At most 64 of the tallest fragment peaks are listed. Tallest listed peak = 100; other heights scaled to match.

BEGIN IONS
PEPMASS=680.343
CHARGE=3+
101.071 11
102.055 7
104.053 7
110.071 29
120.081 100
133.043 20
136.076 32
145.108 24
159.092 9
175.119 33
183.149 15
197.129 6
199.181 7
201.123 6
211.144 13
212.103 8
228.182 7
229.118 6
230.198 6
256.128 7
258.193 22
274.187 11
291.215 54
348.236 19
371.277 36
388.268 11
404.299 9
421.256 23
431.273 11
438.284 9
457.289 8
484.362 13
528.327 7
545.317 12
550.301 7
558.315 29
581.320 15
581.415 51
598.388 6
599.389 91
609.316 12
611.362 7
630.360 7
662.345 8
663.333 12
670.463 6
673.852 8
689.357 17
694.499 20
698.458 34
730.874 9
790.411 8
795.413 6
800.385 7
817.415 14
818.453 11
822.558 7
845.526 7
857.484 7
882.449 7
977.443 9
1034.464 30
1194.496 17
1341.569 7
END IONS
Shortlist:
#1 (+144.10)-LILDVFC(+57.02)GC(+57.02)QMHFVR (99%)
PTMs: an iTRAQ 4-plex tag on the N-terminus, carbamidomethylation on C7 and carbamidomethylation on C9
Molecular formula: C88[13C]3H143N24[15N]O22S3
Monoisotopic mass: 2038.0073 Da
Bond coverage: 14 of 14
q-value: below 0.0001
Protein match: Glucose-6-phosphate 1-dehydrogenase 2 (G6pd2, P97324)
Neutral mass: 2038.007 Da
Order taken from the database: none
Labelled peaks:
ion	m/z
y1	175.119
y2	274.187
y3	421.256
y4	558.315
y5	689.357
y6	817.415
y7	977.443
y8	1034.464
y9	1194.496
y10	1341.569
b1	258.193
b2	371.277
b3	484.362
b4	599.389
b5	698.458
b6	845.526
y6-NH3	800.385
a1	230.198
a5	670.463
LD-CO internal	201.123
LD internal	229.118
imm(Q)	101.071
imm(M)	104.053
imm(H)	110.071
imm(F)	120.081
imm(C(cam))	133.043
whole tag	145.108

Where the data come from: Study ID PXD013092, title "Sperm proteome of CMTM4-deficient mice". The sample was obtained from Mus musculus. Conditions of this sample: material: sperm; itraq mix: Cmtm4 knockout and wild type. The digesting enzyme was trypsin. Measurements were performed with Q Exactive as the instrument.